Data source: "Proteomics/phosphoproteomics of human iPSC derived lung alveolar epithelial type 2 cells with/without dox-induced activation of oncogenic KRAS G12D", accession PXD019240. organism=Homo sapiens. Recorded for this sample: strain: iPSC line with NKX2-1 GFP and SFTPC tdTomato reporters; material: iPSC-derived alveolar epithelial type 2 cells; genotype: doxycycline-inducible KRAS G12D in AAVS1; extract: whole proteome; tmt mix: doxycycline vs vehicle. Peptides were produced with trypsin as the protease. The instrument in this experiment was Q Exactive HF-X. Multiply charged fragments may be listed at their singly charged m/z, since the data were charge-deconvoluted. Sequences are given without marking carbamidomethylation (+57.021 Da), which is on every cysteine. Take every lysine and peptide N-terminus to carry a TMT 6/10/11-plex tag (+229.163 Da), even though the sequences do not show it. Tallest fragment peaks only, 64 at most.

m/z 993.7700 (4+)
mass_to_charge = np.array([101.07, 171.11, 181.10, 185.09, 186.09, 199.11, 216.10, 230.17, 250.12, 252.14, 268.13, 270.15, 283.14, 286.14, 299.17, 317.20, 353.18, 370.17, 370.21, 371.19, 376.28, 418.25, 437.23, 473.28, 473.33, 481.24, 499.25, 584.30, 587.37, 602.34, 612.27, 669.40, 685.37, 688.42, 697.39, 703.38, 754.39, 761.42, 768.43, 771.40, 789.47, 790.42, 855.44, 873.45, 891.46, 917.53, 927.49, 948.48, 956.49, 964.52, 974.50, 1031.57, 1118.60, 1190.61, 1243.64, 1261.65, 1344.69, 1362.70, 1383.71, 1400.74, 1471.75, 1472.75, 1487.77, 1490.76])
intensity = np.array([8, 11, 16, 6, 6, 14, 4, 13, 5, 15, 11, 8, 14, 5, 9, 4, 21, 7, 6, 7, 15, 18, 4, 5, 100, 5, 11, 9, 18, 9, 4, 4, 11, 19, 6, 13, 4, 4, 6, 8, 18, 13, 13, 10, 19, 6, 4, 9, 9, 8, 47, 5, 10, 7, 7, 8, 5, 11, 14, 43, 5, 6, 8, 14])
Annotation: 376.28 y1 +K; 473.33 y2 +P; 587.37 y3 +N; 688.42 y4 +T; 789.47 y5 +T; 917.53 y6 +Q; 1031.57 y7 +N; 1118.60 y8 +S; 1400.74 y11 +PGQ; 1487.77 y12 +S; 317.20 b1 +S; 418.25 b2 +T; 602.34 b4 +PS; 703.38 b5 +T; 790.42 b6 +S; 891.46 b7 +T; 1190.61 b10 +TPT; 1261.65 b11 +A; 1362.70 b12 +T; 1490.76 b13 +Q; 1383.71 y11-NH3; 685.37 b5-H2O; 873.45 b7-H2O; 974.50 b8-H2O; 1243.64 b11-H2O; 1344.69 b12-H2O; 1472.75 b13-H2O; 171.11 internal LG; 181.10 internal TP-H2O; 185.09 internal PS; 186.09 internal GQ; 199.11 internal TP; 216.10 internal QS; 252.14 internal PTA-H2O; 268.13 internal TPS-H2O; 270.15 internal PTA; 283.14 internal PGQ; 286.14 internal TPS; 299.17 internal LGQ; 370.17 internal QSPG; 370.21 internal GQLA; 371.19 internal TPTA; 499.25 internal PTATQ; 584.30 internal PTSLGQ; 612.27 internal PGQSNQ; 101.07 immonium Q; 230.17 tag ion
Candidate: STPSTSTTPTATQPTSLGQLAVQSPGQSNQTTNPK, 99%
Formula: C161[13C]8H281N45[15N]2O62; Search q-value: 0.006; Organism: Homo sapiens; Neutral mass: 3971.051 Da; Residues the ladder does not order: P3-S4, T8-T10, P14-Q23, P25-Q27